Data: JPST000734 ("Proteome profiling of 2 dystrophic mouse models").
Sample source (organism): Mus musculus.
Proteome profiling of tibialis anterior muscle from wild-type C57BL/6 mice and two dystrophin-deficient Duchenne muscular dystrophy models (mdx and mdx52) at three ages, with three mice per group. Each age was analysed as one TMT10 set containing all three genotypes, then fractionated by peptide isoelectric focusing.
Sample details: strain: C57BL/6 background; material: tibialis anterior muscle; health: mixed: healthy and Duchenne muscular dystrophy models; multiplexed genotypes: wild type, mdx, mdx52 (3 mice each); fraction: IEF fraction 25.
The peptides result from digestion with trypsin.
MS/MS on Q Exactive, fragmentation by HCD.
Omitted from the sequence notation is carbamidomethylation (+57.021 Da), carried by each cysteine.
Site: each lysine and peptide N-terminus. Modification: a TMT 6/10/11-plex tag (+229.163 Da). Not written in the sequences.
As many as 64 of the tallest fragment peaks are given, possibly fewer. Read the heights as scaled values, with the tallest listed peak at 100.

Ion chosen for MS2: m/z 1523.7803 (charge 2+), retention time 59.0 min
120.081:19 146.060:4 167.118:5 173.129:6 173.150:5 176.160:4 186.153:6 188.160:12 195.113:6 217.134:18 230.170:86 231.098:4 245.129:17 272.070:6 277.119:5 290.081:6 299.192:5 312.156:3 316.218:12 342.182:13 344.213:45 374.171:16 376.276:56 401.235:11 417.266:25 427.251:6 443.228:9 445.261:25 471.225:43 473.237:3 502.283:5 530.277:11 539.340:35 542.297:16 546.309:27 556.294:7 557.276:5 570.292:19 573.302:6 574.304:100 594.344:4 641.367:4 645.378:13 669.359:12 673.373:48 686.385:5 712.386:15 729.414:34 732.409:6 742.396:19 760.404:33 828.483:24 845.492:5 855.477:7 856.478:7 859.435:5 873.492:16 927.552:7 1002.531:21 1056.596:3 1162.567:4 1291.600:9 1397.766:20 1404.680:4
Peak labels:
* 120.081 = imm(F)
* 167.118 = PP-CO internal
* 195.113 = PP internal
* 217.134 = PF-CO internal
* 230.170 = intact tag
* 231.098 = TE internal
* 245.129 = PF internal
* 272.070 = EC-H2O internal
* 277.119 = FE internal
* 290.081 = EC internal
* 316.218 = a1
* 342.182 = PPF internal
* 344.213 = b1
* 374.171 = PFE internal
* 376.276 = y1
* 417.266 = a2
* 427.251 = b2-H2O
* 443.228 = TPPF internal
* 445.261 = b2
* 471.225 = PPFE internal
* 473.237 = PFEV internal
* 539.340 = y2
* 546.309 = a3
* 556.294 = b3-H2O
* 557.276 = b3-NH3
* 570.292 = PPFEV internal
* 574.304 = b3
* 645.378 = a4
* 669.359 = PPFEVV internal
* 673.373 = b4
* 712.386 = y3-NH3
* 729.414 = y3
* 732.409 = a5
* 742.396 = b5-H2O
* 760.404 = b5
* 828.483 = y4
* 845.492 = a6
* 855.477 = b6-H2O
* 856.478 = b6-H2O M+1
* 873.492 = b6
* 927.552 = y5
* 1002.531 = b7
* 1056.596 = y6
* 1162.567 = b8
* 1291.600 = b9
* 1397.766 = y9
* 1404.680 = b10
Call: NTEVSLECELSGTPPFEVVW(kyn)YK [90%]
Modifications: oxidation to kynurenine on W20
Elemental formula: C132[13C]8H214N28[15N]2O43S
Error: +1.6 ppm
Explained intensity: 89%
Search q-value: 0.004
Taxon: Mus musculus
Neutral mass: 3045.546 Da